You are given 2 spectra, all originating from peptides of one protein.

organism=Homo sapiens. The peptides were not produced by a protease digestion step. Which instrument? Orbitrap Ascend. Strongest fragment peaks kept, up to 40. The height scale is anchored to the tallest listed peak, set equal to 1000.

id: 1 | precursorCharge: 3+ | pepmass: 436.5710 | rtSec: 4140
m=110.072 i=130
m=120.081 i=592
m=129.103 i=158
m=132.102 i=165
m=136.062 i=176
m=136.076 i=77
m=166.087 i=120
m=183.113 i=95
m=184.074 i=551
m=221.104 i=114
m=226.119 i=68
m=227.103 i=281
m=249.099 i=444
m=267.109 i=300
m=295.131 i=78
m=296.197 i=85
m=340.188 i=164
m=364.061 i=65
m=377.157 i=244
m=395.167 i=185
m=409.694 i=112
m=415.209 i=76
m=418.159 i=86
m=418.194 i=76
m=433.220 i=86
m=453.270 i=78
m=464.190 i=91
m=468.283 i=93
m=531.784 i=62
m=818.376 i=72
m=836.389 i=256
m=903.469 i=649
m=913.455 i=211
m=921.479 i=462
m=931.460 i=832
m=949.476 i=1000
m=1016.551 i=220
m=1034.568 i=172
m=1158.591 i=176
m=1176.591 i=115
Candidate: EHQSKPEILNL
Confidence in the match: high, 99%
Identified fragments: 132.102 -> y1+, 267.109 -> b2+, 395.167 -> b3+, 836.389 -> b7+, 949.476 -> b8+, 531.784 -> b9++, 1176.591 -> b10+, 249.099 -> b2-H2O+, 377.157 -> b3-H2O+, 464.190 -> b4-H2O+, 818.376 -> b7-H2O+, 409.694 -> b7-H2O++, 931.460 -> b8-H2O+, 1158.591 -> b10-H2O+, 921.479 -> a8+, 227.103 -> int. PE, 340.188 -> int. PEI, 453.270 -> int. PEIL, 468.283 -> int. KPEI, 110.072 -> Imm-H

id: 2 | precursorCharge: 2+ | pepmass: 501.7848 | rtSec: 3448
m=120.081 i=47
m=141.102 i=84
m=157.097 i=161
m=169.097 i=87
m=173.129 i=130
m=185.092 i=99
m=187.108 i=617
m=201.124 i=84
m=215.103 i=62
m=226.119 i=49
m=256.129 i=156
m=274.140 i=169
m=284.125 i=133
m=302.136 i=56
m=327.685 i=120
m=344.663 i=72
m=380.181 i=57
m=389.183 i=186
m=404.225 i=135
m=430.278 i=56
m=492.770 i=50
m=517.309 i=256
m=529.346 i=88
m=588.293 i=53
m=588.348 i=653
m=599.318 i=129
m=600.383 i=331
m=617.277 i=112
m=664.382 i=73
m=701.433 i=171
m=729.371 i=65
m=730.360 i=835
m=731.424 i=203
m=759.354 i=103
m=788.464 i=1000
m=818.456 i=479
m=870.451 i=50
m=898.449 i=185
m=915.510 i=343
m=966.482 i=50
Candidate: DVSLALTQR
Confidence in the match: high, 99%
Identified fragments: 404.225 -> y3+, 517.309 -> y4+, 588.348 -> y5+, 701.433 -> y6+, 788.464 -> y7+, 215.103 -> b2+, 302.136 -> b3+, 284.125 -> b3-H2O+, 187.108 -> a2+, 274.140 -> a3+, 173.129 -> int. SL-CO, 201.124 -> int. SL

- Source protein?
  Collagen alpha-3(VI) chain (COL6A3, P12111).